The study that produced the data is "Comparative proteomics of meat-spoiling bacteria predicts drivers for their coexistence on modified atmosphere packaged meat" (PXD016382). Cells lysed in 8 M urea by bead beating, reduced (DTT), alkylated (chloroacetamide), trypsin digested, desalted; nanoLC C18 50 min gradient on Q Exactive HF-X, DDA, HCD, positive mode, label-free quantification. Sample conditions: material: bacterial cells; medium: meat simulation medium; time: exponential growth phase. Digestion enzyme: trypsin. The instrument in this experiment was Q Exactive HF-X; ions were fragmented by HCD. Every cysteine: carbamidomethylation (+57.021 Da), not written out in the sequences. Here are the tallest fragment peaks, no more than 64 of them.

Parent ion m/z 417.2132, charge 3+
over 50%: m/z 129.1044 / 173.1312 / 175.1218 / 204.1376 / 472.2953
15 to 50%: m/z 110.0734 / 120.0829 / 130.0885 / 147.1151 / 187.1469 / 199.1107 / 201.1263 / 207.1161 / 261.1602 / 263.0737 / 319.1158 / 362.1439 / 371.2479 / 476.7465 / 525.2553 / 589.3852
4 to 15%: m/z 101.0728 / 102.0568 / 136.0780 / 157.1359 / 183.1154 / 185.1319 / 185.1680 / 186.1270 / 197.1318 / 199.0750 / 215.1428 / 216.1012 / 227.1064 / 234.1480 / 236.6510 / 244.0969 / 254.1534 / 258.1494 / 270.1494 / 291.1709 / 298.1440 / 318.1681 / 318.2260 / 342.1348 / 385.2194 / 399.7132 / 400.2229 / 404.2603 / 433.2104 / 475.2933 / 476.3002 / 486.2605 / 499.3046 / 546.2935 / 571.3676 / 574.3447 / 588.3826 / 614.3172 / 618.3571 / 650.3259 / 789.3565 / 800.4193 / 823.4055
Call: SLPEDFKGDNK
Confidence: secure
Other candidates: none found
PTMs: none
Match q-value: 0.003
Taxon: Brochothrix thermosphacta
Peaks accounted for:
147.1151: y1
261.1602: y2
433.2104: y4
823.4055: y7
525.2553: y9(2+)
201.1263: b2
129.1044: y1-H2O
130.0885: y1-NH3
183.1154: b2-H2O
173.1312: a2
342.1348: internal-PED
102.0568: immonium E
120.0829: immonium F